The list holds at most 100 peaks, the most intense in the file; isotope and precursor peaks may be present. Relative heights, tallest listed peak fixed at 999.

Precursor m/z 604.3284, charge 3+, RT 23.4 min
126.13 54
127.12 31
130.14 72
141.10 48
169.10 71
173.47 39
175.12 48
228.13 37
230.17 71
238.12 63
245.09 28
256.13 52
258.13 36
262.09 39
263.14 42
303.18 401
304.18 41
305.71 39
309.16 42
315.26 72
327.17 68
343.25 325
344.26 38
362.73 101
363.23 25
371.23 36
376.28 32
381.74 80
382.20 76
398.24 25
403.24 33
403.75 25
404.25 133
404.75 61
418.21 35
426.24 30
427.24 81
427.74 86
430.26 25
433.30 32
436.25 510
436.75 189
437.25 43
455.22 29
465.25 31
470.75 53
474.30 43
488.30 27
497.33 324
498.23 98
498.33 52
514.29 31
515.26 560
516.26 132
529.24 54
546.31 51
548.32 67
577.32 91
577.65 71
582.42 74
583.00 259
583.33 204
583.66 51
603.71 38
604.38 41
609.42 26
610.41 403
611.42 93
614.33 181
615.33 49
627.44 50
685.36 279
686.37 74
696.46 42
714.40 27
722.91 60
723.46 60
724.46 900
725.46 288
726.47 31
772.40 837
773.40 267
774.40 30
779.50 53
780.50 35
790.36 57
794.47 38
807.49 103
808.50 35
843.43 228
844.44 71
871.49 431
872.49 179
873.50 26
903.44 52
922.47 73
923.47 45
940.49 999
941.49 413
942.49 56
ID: [+229.1629]-IPGLNM[+15.9949]PASAVPDAGR
Certainty: 99%
Also possible: none
Elemental formula: C75[13C]4H132N21[15N]O24S
Theoretical neutral mass: 1809.9610 Da
Precursor error: +1.3 ppm
Intensity explained: 78%
Backbone bonds with an ion: 13 of 15
From protein: Pherophorin domain-containing protein (CHLRE_17g710300v5, A0A2K3CPL3)
Position in protein: 695-710
Taxon: Chlamydomonas reinhardtii
Order taken from the database: P2-G3, A14-G15
Identified fragments:
* 126.13 = reporter
* 127.12 = reporter
* 130.14 = reporter
* 141.10 = int PA-CO
* 169.10 = int PA
* 175.12 = y1
* 228.13 = int LN
* 230.17 = intact tag
* 238.12 = int PAS-H2O
* 245.09 = int M[+15.9949]P
* 256.13 = int PAS
* 258.13 = y5(2+)
* 262.09 = int NM[+15.9949]
* 303.18 = y3
* 304.18 = y3 13C
* 315.26 = a1
* 327.17 = int PASA
* 343.25 = b1
* 344.26 = b1 13C
* 418.21 = y4
* 426.24 = int PASAV
* 470.75 = y10(2+)
* 497.33 = b3
* 498.23 = y5-NH3
* 498.33 = b3 13C
* 515.26 = y5
* 516.26 = y5 13C
* 529.24 = int PGLNM[+15.9949]
* 582.42 = a4
* 583.00 = p-CH4SO(3+)
* 583.33 = p-CH4SO(3+) 13C
* 583.66 = p-CH4SO(3+) 13C2
* 610.41 = b4
* 611.42 = b4 13C
* 614.33 = y6
* 615.33 = y6 13C
* 685.36 = y7
* 686.37 = y7 13C
* 696.46 = a5
* 724.46 = b5
* 725.46 = b5 13C
* 726.47 = b5 13C2
* 772.40 = y8
* 773.40 = y8 13C
* 774.40 = y8 13C2
* 807.49 = b6-CH4SO
* 808.50 = b6-CH4SO 13C
* 843.43 = y9
* 844.44 = y9 13C
* 871.49 = b6
* 872.49 = b6 13C
* 873.50 = b6 13C2
* 922.47 = y10-H2O
* 923.47 = y10-H2O 13C
* 940.49 = y10
* 941.49 = y10 13C
* 942.49 = y10 13C2

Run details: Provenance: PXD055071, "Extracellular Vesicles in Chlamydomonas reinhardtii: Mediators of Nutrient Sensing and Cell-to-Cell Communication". The material is from Chlamydomonas reinhardtii. Protease for the digest: trypsin. Instrument = Orbitrap Fusion; fragmentation = HCD.